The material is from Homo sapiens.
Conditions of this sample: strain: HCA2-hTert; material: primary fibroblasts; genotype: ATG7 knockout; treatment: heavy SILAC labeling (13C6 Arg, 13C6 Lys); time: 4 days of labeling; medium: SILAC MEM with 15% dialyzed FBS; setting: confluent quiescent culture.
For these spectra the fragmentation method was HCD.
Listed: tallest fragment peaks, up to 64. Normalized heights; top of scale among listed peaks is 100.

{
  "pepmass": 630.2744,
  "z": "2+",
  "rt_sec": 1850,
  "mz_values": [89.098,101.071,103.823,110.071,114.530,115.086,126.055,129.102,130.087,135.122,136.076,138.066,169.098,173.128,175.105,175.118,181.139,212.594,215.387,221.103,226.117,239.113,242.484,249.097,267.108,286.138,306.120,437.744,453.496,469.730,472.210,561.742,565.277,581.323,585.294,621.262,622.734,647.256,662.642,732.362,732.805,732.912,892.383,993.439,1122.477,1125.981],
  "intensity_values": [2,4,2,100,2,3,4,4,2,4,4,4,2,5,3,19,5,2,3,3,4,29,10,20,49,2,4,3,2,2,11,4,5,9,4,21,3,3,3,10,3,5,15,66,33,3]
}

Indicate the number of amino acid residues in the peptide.
Its length is 9 residues.

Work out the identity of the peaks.
110.071: imm H
993.439: y7
267.108: b2
1122.477: y8
239.113: a2
621.262: precursor-H2O++
249.097: b2-H2O
175.118: y1
892.383: y6
472.210: y3
732.362: y5
561.742: y8++
585.294: y4

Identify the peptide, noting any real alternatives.
* HETC[Carbamidomethyl]FIC[Carbamidomethyl]HR - high

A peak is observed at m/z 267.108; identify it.
m/z 267.108 = b2; the first 2 residues (HE), charge 1+.

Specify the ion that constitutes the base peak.
m/z 110.071 is imm H: the immonium ion of histidine.

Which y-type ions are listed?
y1, y3, y4, y5, y6, y7 and y8.

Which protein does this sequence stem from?
Four and a half LIM domains protein 2 (FHL2, Q14192), residues 123 to 131.